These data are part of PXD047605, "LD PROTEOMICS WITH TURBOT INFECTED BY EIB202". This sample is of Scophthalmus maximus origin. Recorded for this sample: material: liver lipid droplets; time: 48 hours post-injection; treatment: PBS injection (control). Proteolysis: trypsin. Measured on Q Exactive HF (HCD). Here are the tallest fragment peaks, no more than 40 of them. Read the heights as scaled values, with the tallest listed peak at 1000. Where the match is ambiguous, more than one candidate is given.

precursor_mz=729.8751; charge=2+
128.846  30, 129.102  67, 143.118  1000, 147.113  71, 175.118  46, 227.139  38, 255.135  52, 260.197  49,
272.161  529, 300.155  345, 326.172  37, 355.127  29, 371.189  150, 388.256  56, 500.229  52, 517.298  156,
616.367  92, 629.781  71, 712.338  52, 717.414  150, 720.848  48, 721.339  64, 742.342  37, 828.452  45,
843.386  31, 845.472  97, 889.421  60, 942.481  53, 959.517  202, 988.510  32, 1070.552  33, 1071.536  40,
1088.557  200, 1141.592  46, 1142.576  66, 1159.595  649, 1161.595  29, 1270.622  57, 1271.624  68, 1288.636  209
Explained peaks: 129.102 (y1-H2O), 143.118 (a1), 147.113 (y1), 260.197 (y2), 272.161 (a2), 300.155 (b2), 371.189 (b3), 388.256 (y3), 517.298 (y4), 616.367 (y5), 717.414 (y6), 742.342 (b6), 828.452 (y7-NH3), 843.386 (b7), 845.472 (y7), 942.481 (y8-NH3), 959.517 (y8), 1070.552 (y9-H2O), 1071.536 (y9-NH3), 1088.557 (y9), 1141.592 (y10-H2O), 1142.576 (y10-NH3), 1159.595 (y10), 1270.622 (y11-H2O), 1271.624 (y11-H2O isotope), 1288.636 (y11)
Peptide call: (+57.02)-LEAENQTVEQLK
Confidence: 0.65
Neutral mass: 1457.736 Da